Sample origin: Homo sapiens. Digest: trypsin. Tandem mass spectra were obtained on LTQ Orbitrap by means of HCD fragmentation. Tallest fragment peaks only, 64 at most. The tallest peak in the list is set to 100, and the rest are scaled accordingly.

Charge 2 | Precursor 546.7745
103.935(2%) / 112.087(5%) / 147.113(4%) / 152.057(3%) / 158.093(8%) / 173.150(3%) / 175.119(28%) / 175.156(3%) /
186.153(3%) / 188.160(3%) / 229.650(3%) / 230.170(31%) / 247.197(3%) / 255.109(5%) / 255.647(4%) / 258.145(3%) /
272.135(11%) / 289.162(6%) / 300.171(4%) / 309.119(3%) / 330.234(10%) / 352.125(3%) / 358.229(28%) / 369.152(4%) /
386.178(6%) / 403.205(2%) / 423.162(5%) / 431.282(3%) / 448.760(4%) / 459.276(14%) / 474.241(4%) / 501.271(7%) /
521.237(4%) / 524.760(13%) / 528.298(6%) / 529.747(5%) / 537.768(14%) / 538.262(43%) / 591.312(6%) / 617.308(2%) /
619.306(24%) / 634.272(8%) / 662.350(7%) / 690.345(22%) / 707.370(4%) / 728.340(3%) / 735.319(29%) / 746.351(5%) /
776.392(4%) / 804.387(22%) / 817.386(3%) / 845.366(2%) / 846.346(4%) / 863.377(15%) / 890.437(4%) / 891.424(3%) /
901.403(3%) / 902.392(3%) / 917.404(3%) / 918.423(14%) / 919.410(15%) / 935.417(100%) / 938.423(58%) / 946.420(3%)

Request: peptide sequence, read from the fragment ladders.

The precursor ion at m/z 546.7745 carries charge 2+, so its neutral mass is 1091.534 Da.

Reading from the C-terminal end, the y series starts at water plus a proton (19.018):
y1 175.119: +156.101 = R
y2 289.162: +114.043 = N
y3 403.205: +114.043 = N
y4 474.241: +71.036 = A
y5 634.272: +160.031 = C(+57.02)
y6 735.319: +101.047 = T
From the last y ion up to MH+: 357.22 = Q with the terminal +229.16

The b series is read from the N-terminus and starts from a proton (1.007):
b1 358.229: +357.222 = Q with the terminal +229.16
b2 459.276: +101.047 = T
b3 619.306: +160.030 = C(+57.02)
b4 690.345: +71.039 = A
b5 804.387: +114.042 = N
b6 918.423: +114.036 = N
End of the b ladder to MH+ - H2O: 156.11 = R

matched_peptide = (tmt)-QTC(cam)ANNR; calculated_mass = 1091.534 Da.

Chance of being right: 99%
Annotation: 112.09: immonium R-NH3, 158.09: y(1)-NH3, 175.12: y(1), 230.17: whole tag, 272.14: y(2)-NH3, 289.16: y(2), 330.23: a(1), 358.23: b(1), 386.18: y(3)-NH3, 403.21: y(3), 431.28: a(2), 459.28: b(2), 474.24: y(4), 537.77: precursor-H2O 2+, 538.26: precursor-NH3 2+, 591.31: a(3), 619.31: b(3), 634.27: y(5), 662.35: a(4), 690.35: b(4), 735.32: y(6), 776.39: a(5), 804.39: b(5), 890.44: a(6), 901.40: b(6)-NH3, 918.42: b(6)